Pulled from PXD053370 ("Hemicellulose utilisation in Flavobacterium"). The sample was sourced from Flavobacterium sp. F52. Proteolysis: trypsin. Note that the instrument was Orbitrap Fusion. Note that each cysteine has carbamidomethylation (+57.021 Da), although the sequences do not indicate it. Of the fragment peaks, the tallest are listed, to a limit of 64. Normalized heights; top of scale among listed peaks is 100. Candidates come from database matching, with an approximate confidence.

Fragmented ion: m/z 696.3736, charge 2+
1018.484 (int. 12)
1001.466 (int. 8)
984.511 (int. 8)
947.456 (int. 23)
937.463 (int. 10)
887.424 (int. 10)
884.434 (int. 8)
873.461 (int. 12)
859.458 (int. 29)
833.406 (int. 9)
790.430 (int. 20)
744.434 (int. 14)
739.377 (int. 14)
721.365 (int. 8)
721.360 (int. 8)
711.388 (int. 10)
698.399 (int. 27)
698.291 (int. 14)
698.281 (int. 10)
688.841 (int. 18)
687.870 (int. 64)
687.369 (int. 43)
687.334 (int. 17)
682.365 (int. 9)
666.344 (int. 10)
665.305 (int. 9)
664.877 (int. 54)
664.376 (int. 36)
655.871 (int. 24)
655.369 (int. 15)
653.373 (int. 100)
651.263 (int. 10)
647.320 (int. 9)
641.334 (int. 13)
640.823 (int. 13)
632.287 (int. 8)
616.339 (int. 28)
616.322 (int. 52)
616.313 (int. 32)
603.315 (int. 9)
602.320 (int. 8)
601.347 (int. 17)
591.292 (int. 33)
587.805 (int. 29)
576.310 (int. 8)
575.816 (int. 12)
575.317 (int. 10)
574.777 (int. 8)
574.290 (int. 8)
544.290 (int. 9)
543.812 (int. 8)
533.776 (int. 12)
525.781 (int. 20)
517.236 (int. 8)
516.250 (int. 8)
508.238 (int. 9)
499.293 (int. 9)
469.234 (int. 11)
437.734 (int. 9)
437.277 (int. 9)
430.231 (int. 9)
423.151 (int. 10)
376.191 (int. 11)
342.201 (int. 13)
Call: EIVIM[Oxidation]HPGPINR
Estimated confidence: very high
Modifications: oxidation on M5 | Elemental formula: C61H102N18O17S | Calculated monoisotopic mass: 1390.7391 Da | Share of listed intensity explained: 42% | Backbone bonds with an ion: 6 of 11 | Order taken from the database: E1-I2, P7-G8, P9-R12
Assigned peaks:
- 342.201: b3
- 437.277: b4-H2O
- 469.234: y8++
- 499.293: y4
- 525.781: y9++
- 575.317: y10++
- 575.816: y10++ iso1
- 602.320: b5
- 653.373: y6
- 664.376: p-CH4SO++
- 664.877: p-CH4SO++ iso1
- 687.369: p-H2O++
- 687.870: p-NH3++
- 711.388: a6
- 721.365: b6-H2O
- 739.377: b6
- 790.430: y7
- 873.461: y8-CH4SO
- 937.463: y8
Probable second peptide in the scan: EVFANTENLSNR/2 at m/z 697.34, with y3 376.191, y5 603.315, y7 833.406, y8 947.456, b9 1018.484